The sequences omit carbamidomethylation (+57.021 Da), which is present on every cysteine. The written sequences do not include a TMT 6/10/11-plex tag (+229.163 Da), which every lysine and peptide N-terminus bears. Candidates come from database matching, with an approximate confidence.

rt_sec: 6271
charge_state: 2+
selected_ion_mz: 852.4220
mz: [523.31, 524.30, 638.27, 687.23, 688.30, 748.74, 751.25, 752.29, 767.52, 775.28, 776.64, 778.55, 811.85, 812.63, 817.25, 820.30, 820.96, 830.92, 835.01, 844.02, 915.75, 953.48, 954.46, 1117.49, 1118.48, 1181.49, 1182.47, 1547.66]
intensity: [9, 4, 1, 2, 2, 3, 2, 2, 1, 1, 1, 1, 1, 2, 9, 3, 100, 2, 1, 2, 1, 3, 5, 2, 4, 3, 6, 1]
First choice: M[Oxidation]MQDSVEDFK 55% or MM[Oxidation]QDSVEDFK 30%
The peaks do not settle the modification site.
Protein: Keratin, type II cytoskeletal 4 (Krt4, P07744)
Species: Mus musculus
Measured neutral mass: 1702.829 Da
Marked peaks, assuming the first: y2+ at 523.31, y2+ 13C at 524.30, b4+ at 751.25, b5-H2O+ at 820.30, y6+ at 953.48, b8+ at 1181.49

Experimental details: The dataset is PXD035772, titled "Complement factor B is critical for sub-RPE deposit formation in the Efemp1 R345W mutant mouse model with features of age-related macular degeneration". Sample from Mus musculus. Protease for the digest: trypsin. MS2 spectra: CID, acquired on Orbitrap Fusion Lumos. Expect fragment mass errors of up to 0.5 m/z.